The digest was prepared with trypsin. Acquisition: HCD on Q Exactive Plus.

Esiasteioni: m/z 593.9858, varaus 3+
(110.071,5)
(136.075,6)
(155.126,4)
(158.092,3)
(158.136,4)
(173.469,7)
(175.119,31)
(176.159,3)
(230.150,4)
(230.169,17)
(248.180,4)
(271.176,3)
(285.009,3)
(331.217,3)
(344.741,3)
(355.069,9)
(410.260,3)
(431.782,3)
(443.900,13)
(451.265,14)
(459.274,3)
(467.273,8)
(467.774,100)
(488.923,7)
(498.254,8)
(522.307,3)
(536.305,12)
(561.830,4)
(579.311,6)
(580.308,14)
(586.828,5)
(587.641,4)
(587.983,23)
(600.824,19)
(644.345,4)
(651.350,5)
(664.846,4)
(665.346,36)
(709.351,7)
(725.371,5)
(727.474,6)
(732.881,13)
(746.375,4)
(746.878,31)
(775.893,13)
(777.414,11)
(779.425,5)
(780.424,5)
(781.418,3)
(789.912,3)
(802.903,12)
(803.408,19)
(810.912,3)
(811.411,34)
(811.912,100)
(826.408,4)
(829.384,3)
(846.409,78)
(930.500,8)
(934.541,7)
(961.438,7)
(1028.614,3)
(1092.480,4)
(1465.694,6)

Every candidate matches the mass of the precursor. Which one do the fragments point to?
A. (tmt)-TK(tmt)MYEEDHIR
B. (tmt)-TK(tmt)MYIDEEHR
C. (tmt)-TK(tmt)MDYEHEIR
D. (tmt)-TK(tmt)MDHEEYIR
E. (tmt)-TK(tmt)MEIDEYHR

Answer: D
Looking at matched b and y ions, we get 9 for A, 8 for B, 12 for C, 17 for D and 8 for E.

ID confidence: 0.99
Peaks accounted for:
ion	m/z
y1	175.12
y3	451.27
y4	580.31
y5	709.35
y6	846.41
y7	961.44
y8	1092.48
y9^2	725.37
b1	331.22
b2^2	344.74
b3^2	410.26
b4	934.54
b4^2	467.77
b5^2	536.31
b6^2	600.82
b7^2	665.35
b8^2	746.88
y1-17	158.09
y2-17	271.18
y6-17	829.38
precursor-18^3	587.98
immonium H	110.07
immonium Y	136.08
whole tag	230.17